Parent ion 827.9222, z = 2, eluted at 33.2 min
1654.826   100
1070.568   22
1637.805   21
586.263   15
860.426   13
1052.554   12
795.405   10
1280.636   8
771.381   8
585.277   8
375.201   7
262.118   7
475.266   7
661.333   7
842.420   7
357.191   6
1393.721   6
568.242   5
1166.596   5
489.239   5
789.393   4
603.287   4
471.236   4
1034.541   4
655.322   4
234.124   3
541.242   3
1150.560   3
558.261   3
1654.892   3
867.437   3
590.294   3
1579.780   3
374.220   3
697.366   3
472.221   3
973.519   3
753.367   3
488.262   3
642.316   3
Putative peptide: none found

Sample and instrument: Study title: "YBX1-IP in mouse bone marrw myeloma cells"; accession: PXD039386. Derived from Mus musculus. Recorded for this sample: material: bone marrow myeloma cells; treatment: immunoprecipitation with anti-YBX1 antibody; extract: YBX1 immunoprecipitate, in-gel trypsin digest. enzyme=trypsin. Precursors were fragmented using CID; instrument: Q Exactive HF.